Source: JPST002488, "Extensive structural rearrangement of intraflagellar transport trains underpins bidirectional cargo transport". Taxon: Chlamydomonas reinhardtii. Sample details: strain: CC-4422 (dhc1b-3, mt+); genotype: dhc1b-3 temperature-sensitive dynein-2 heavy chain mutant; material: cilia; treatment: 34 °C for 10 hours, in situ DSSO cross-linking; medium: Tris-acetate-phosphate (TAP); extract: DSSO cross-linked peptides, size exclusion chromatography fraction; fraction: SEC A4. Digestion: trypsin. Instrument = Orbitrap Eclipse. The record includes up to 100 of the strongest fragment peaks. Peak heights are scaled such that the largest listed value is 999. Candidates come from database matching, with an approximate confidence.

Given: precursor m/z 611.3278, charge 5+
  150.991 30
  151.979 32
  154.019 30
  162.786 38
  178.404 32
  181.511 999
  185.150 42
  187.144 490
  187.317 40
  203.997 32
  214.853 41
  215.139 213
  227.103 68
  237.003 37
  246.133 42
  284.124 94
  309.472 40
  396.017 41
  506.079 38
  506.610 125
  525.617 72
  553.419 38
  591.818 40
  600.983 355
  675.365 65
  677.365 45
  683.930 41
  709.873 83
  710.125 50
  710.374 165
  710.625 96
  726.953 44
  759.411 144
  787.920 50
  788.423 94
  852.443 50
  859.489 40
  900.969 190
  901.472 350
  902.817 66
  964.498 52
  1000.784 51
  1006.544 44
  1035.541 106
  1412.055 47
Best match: TLM(+15.99)GAIHLTLGGAPEGPAGTGKTETTKDLAK
Confidence in the match: uncertain, 60%
Measured neutral mass: 3051.603 Da
Identified fragments: 1006.544 = y9; 759.411 = y15(2+); 506.610 = y15(3+); 787.920 = y16(2+); 525.617 = y16(3+); 900.969 = y18(2+); 600.983 = y18(3+); 215.139 = b2; 675.365 = b14(2+); 852.443 = b18(2+); 187.144 = a2; 284.124 = PEG internal; 788.423 = y16(2+) 13C; 901.472 = y18(2+) 13C